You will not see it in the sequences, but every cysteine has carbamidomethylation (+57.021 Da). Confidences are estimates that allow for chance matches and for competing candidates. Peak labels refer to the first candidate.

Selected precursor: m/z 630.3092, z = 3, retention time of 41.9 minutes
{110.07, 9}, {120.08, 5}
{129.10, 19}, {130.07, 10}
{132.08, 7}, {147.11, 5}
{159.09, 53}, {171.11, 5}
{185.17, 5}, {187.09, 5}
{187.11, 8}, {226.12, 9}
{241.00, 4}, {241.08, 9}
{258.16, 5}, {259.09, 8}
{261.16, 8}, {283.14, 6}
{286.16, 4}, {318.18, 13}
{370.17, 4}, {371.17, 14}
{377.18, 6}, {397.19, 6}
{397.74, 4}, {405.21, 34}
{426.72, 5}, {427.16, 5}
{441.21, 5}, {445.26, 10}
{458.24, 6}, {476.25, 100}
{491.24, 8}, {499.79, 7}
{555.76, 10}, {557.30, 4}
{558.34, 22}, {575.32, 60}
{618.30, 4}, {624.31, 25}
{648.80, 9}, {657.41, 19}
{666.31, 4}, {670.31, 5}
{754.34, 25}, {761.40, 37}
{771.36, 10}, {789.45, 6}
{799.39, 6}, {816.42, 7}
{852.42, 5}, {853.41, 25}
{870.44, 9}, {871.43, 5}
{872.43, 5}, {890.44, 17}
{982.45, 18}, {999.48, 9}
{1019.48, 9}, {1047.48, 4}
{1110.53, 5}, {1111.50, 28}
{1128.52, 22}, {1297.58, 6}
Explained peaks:
476.25  y5
575.32  y6
159.09  Imm-W
761.40  y7
405.21  y4
1111.50  b9-17
624.31  y11^2
754.34  b6-17
853.41  b7-17
1128.52  b9
129.10  y1-18
982.45  b8-17
890.44  y8
318.18  y3
555.76  b9-18^2
771.36  b6
1019.48  y9
999.48  b8
241.08  b2-17
870.44  b7
648.80  b10-18^2
261.16  y2
259.09  internal Q[+0.9840]E
491.24  b8-18^2
458.24  y5-18
377.18  b6-18^2
1297.58  b10-17
147.11  y1
872.43  y8-18
426.72  b7-18^2
171.11  internal VA
258.16  internal WV-28
286.16  internal WV
557.30  y6-18
Suggested sequence: QEVRQ[+0.9840]EVEEWVASGNK (0.98)
Calculated monoisotopic mass: 1887.8963 Da
Precursor error: +5.0 ppm
Intensity explained: 74%
Order not fixed by the main ion series: Q1-Q5

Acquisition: The specimen is from Homo sapiens. The digestion used trypsin. Fragmentation type: HCD.